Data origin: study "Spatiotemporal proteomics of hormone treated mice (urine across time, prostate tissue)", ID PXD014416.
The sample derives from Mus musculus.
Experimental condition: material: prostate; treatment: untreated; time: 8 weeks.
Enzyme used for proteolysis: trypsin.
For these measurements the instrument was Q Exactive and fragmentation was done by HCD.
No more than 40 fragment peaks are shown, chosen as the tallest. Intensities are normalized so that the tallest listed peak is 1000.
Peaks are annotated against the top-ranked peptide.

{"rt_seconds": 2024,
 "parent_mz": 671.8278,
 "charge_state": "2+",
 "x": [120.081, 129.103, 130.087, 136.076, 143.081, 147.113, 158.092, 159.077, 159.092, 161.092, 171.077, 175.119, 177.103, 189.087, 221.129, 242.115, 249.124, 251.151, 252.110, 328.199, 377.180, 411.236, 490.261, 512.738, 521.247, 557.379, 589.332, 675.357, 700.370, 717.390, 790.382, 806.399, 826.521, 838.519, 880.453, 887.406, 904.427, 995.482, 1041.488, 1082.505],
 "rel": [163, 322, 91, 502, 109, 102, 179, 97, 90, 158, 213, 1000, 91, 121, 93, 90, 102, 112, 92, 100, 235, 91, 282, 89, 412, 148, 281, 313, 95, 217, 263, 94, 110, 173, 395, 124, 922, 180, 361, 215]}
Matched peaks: 175.119 (y1 +R); 675.357 (y5); 790.382 (y6 +D); 904.427 (y7 +N); 1041.488 (y8 +H); 521.247 (y8^2); 189.087 (b2 +TS); 158.092 (y1-17); 887.406 (y7-17); 512.738 (y8-17^2); 171.077 (b2-18); 161.092 (a2); 251.151 (int LH); 252.110 (int HN); 159.092 (imm W)
Best hit: TSLHNDNSWIR (almost certain, 99%)
Modified residues: none | Molecular formula: C57H87N19O19 | Calculated monoisotopic mass: 1341.6426 Da | Error: -1.1 ppm | Intensity explained: 50% | Protein: LIM domain only 7 (Lmo7, A0AAQ4VMW3) | Protein positions: 1515-1525 | Organism: Mus musculus | Measured neutral mass: 1341.641 Da